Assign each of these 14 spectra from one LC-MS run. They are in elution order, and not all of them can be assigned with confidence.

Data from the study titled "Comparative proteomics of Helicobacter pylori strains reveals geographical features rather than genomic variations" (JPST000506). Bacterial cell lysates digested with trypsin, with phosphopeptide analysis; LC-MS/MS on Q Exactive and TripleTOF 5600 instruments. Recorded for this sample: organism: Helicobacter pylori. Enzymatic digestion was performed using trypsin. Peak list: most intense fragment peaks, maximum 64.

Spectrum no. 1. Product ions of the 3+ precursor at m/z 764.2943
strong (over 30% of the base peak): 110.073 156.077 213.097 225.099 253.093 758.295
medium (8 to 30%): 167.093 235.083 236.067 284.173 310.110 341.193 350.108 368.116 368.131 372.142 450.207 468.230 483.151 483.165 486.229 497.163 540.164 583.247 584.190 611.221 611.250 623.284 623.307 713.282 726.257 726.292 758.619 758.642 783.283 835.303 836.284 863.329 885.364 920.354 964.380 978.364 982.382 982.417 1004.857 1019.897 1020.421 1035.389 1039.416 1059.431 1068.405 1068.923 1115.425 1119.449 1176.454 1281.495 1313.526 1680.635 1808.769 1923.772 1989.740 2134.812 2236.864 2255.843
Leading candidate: DHDDKDHDHH(cam)DEDHSDKH, doubtful, 35% / DHDDKDHDH(cam)HDEDHSDKH, doubtful, 15% / DHDDKDH(cam)DHHDEDHSDKH, doubtful, 5%
Same sequence; the site is what is uncertain.
Peak annotations, assuming the first: {"b2": 253.09, "y1": 156.08, "imm. H": 110.07, "a2": 225.10, "prec-H2O³⁺": 758.30, "b17²⁺": 1068.41, "y10": 1313.53, "b8": 978.36, "b7": 863.33, "b3": 368.12, "y8-H2O": 964.38, "b6": 726.26, "b5": 611.25, "prec-NH3³⁺": 758.62, "y2": 284.17, "y5": 623.28, "b2-H2O": 235.08, "int DEDH": 497.16, "y8": 982.38, "b3-H2O": 350.11, "y15": 1923.77, "y9": 1176.45, "a5": 583.25, "y16²⁺": 1019.90, "y14": 1808.77, "b4": 483.15, "y4": 486.23, "b9": 1115.43, "y13": 1680.64}

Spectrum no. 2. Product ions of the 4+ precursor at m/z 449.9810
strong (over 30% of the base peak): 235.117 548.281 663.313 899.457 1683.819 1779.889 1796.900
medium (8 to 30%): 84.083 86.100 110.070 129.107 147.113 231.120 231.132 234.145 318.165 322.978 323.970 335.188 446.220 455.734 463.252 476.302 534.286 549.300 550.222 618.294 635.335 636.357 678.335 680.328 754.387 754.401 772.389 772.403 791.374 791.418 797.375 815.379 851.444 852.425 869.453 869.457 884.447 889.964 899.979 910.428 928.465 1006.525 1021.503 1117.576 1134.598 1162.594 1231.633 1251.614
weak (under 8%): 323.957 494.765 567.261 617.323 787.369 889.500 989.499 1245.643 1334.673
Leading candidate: VYR(me)DDKHPHTAQTSK, tentative, 40% / VYRD(me)DKHPHTAQTSK, doubtful, 30% / VYRDD(me)KHPHTAQTSK, doubtful, 20%
Same sequence; the site is what is uncertain.
Peak annotations, assuming the first: {"prec": 1796.90, "b5": 663.31, "b4": 548.28, "y6": 635.34, "y10": 1134.60, "y4-NH3": 446.22, "b7-H2O²⁺": 455.73, "y8": 869.45, "y5": 534.29, "y4": 463.25, "y8-H2O": 851.44, "b6": 791.42, "y1": 147.11, "y3": 335.19, "y7-H2O": 754.39, "y2": 234.15, "y9": 1006.53, "y7": 772.39, "y11-H2O": 1231.63, "y10-NH3": 1117.58, "y8-NH3": 852.43, "y6²⁺": 318.17, "imm. H": 110.07, "b7": 928.47, "b9": 1162.59, "b11": 1334.67, "y6-H2O": 617.32, "y9-NH3": 989.50}

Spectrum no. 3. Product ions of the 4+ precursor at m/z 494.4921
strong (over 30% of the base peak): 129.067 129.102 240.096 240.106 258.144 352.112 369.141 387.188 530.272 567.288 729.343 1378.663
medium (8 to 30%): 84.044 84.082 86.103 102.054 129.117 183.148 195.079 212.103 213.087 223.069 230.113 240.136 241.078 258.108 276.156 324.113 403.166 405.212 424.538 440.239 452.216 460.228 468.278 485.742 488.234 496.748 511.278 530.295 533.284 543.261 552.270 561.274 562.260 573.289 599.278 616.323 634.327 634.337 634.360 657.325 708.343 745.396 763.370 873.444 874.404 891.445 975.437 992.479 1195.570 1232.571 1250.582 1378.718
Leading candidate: EQEPIKEETQETKEEK, leaning, 75%
Peak annotations: {"b2-H2O": 240.10, "y13³⁺": 530.27, "y2-H2O": 258.14, "b3-H2O": 369.14, "y3-H2O": 387.19, "y1-H2O": 129.10, "y11": 1378.66, "y6": 763.37, "y11³⁺": 460.23, "imm. E-H2O": 84.04, "y10": 1250.58, "y4": 533.28, "y2": 276.16, "b2-NH3": 241.08, "a2": 230.11, "y5": 634.34, "y9²⁺": 561.27, "y7": 891.45, "y10-H2O": 1232.57, "y8-NH3²⁺": 488.23, "y9-H2O²⁺": 552.27, "a1": 102.05, "imm. K-NH3": 84.08, "y7-H2O": 873.44, "y7-NH3": 874.40, "b2": 258.11, "b6-NH3": 708.34, "b10-NH3": 1195.57, "y8²⁺": 496.75, "y8": 992.48, "int EPIK": 468.28, "y14³⁺": 573.29, "y5-H2O": 616.32}

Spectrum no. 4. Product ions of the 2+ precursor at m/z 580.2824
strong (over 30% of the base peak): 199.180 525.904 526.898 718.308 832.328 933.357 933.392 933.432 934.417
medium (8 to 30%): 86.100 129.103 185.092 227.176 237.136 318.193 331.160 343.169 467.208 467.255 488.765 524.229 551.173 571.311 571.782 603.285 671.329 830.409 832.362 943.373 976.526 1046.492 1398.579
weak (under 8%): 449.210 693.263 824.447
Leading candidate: LLTNDNGTN(-nh3)SK, tentative, 50% / LLTNDN(-nh3)GTNSK, doubtful, 20%
Same sequence; the site is what is uncertain.
Peak annotations, assuming the first: {"y9": 933.39, "a2": 199.18, "y8": 832.33, "y7": 718.31, "b2": 227.18, "y9²⁺": 467.21, "y10": 1046.49, "y1-H2O": 129.10, "y6": 603.29, "b6": 671.33, "y3": 331.16}

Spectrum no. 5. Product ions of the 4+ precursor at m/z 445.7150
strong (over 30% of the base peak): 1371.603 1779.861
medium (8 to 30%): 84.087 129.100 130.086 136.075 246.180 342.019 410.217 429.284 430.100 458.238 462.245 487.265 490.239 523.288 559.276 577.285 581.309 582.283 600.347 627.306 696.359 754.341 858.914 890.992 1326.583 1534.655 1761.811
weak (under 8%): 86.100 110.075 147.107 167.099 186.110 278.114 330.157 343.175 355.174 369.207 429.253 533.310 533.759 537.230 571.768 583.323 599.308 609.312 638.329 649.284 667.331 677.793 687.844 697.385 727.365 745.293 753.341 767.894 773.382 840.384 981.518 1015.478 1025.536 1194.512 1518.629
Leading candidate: ERGFHGAK(cam)SDDNYVK, leaning, 65%
Peak annotations: {"b12": 1371.60, "y10²⁺": 577.29, "b13": 1534.66, "imm. Y": 136.08, "b5": 627.31, "y1-H2O": 129.10, "y4": 523.29, "y1-NH3": 130.09, "a4": 462.25, "y2": 246.18, "b4": 490.24, "b3": 343.18, "b10²⁺": 571.77, "a5": 599.31, "b12-NH3²⁺": 677.79, "y6": 753.34, "y7": 840.38}

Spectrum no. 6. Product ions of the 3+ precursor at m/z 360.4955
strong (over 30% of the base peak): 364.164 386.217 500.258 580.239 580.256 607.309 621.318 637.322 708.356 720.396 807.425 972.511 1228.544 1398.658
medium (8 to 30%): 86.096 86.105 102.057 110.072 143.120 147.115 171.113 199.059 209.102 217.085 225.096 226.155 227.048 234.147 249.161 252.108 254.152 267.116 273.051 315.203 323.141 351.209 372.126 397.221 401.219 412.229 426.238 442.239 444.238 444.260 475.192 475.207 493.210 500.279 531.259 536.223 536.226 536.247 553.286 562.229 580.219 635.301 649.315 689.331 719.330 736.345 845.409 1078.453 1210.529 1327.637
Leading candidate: C(pyrocam)EVAHNPNR, tentative, 55%
Peak annotations: {"y6": 708.36, "y3": 386.22, "y7": 807.43, "y4": 500.26, "y5": 637.32, "b2": 273.05, "imm. H": 110.07, "b5": 580.22, "imm. E": 102.06, "b3": 372.13}

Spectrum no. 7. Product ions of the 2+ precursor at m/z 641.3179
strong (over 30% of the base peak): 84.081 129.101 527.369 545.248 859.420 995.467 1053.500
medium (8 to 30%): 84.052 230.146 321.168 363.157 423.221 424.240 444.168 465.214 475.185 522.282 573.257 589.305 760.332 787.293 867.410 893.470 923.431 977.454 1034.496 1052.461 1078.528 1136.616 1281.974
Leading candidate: TKEE(cam)SQVFEK, leaning, 65%
Peak annotations: {"imm. K-NH3": 84.08, "y1-H2O": 129.10, "b4": 545.25, "b6": 760.33, "b2": 230.15, "y3": 423.22, "y4": 522.28, "y7": 923.43, "y8": 1052.46}

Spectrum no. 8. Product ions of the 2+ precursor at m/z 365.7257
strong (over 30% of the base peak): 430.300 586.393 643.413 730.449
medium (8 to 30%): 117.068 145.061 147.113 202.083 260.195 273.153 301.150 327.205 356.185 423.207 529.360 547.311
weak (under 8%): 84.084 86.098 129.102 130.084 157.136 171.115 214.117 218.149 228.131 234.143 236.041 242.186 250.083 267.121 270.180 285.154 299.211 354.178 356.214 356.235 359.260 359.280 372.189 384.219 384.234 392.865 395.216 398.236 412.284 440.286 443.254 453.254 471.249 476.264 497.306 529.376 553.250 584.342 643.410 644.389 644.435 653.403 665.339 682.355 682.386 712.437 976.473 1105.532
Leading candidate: SGGVAVIK, confident, 99%
Peak annotations: {"y6": 586.39, "y7": 643.41, "prec": 730.45, "y4": 430.30, "b2": 145.06, "y2": 260.20, "b3": 202.08, "a2": 117.07, "y1": 147.11, "a4": 273.15, "b4": 301.15, "y5": 529.38, "y1-H2O": 129.10, "y3": 359.26, "int GGVA": 285.15, "b6": 471.25, "b5": 372.19, "imm. L/I": 86.10, "b6-H2O": 453.25, "b7": 584.34, "y1-NH3": 130.08, "int GGV": 214.12, "y2-H2O": 242.19, "b5-H2O": 354.18, "int VAV": 270.18, "int VA": 171.12}

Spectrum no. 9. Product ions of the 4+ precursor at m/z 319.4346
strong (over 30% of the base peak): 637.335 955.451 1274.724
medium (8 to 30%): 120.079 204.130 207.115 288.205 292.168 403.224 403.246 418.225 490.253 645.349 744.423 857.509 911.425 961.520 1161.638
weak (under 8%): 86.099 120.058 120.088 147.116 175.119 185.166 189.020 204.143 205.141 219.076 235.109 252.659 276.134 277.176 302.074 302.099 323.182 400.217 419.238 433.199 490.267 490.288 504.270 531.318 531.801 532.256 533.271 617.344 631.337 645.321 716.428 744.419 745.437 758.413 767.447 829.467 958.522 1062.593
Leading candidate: LVTHGHVLVDGK, confident, 98%
Peak annotations: {"prec": 1274.72, "y11": 1161.64, "y4": 418.23, "b8": 857.51, "b6": 645.35, "y9": 961.52, "a7": 716.43, "imm. L/I": 86.10, "b6²⁺": 323.18, "y4-H2O": 400.22, "a2": 185.17, "y5": 531.32, "b7": 744.42, "y7": 767.45}

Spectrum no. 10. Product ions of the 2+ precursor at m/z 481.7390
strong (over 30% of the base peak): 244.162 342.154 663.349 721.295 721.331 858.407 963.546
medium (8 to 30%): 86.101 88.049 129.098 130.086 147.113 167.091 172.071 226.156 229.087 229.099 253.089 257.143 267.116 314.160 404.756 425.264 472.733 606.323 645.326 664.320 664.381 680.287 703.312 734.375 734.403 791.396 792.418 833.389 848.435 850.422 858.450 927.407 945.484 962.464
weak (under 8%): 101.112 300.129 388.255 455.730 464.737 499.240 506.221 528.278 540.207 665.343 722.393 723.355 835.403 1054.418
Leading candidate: NGGAGAM(ox)LQK, fairly confident, 85% / NGGAGSMLQK, doubtful, 5%
More than one sequence is compatible with the scan.
Peak annotations, assuming the first: {"y6": 663.35, "prec": 962.46, "b2": 172.07, "y1": 147.11, "y8": 791.40, "y9": 848.44, "y5": 606.32, "y7": 734.38, "y1-NH3": 130.09, "prec-H2O²⁺": 472.73, "b4": 300.13, "y3": 388.26}

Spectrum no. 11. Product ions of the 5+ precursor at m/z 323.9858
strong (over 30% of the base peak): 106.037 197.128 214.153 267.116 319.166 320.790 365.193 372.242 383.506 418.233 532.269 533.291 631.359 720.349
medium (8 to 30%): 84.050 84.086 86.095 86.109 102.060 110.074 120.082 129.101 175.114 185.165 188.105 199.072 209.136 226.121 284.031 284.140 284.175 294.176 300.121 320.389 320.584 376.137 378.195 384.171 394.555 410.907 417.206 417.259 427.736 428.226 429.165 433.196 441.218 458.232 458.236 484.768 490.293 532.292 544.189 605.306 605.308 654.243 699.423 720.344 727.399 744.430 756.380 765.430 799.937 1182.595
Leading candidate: no confident match

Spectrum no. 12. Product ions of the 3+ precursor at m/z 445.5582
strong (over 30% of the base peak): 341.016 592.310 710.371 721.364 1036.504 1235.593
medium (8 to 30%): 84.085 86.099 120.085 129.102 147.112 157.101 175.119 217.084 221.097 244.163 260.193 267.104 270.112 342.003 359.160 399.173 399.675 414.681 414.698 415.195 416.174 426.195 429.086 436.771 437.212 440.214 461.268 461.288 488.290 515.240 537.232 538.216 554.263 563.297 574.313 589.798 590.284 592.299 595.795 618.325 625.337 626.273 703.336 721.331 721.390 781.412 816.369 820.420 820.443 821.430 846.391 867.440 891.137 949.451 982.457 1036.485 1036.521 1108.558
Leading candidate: VGAASEVEMK(cam)EK, tentative, 60% / VGAASEVEMKE(cam)K, doubtful, 15%
Same sequence; the site is what is uncertain.
Peak annotations, assuming the first: {"y11": 1235.59, "y4": 592.31, "y8": 1036.50, "y5": 721.36, "y10²⁺": 589.80, "y7": 949.45, "y9²⁺": 554.26, "y3": 461.27, "y6": 820.42, "y1": 147.11, "y5-H2O": 703.34, "b6": 515.24, "a2": 129.10, "y4-H2O": 574.31}

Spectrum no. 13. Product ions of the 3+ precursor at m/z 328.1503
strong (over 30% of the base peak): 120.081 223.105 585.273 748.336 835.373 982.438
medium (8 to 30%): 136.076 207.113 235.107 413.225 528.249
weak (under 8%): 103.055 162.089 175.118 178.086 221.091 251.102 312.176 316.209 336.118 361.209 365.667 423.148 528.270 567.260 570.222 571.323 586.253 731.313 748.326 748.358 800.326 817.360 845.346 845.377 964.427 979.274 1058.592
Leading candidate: FSYGDTHR, confident, 99%
Peak annotations: {"prec": 982.44, "y5": 585.27, "y7": 835.37, "imm. F": 120.08, "y6": 748.34, "int SY-CO": 223.11, "y3²⁺": 207.11, "y3": 413.23, "b2": 235.11, "y4": 528.25, "imm. Y": 136.08, "int SY": 251.10, "y2": 312.18, "y5-H2O": 567.26, "b5": 570.22, "y1": 175.12, "y7-H2O": 817.36, "y6-NH3": 731.31, "int YGD": 336.12, "int YG": 221.09, "int SYGD": 423.15, "y6-H2O²⁺": 365.67}

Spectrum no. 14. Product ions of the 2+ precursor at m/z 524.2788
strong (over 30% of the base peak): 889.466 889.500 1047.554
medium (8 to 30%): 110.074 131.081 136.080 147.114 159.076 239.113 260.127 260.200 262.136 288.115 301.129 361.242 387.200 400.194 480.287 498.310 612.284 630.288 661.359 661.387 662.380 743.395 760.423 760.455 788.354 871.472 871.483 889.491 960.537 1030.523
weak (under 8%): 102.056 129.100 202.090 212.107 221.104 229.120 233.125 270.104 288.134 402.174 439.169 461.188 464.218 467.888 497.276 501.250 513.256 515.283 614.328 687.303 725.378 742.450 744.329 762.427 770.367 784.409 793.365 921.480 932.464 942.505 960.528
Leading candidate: SAEVYHTLK, fairly confident, 90%
Peak annotations: {"y7": 889.47, "b3": 288.12, "y5": 661.36, "y6": 760.42, "a2": 131.08, "y4": 498.31, "y3": 361.24, "b2": 159.08, "y4-H2O": 480.29, "y6-NH3": 743.40, "imm. H": 110.07, "int VYH": 400.19, "y1": 147.11, "y7-H2O": 871.47, "y2": 260.20, "b7": 788.35, "a3": 260.13, "y1-H2O": 129.10, "imm. E": 102.06, "b3-H2O": 270.10, "y8": 960.53, "int YHT": 402.17, "y8-H2O": 942.51, "b6": 687.30}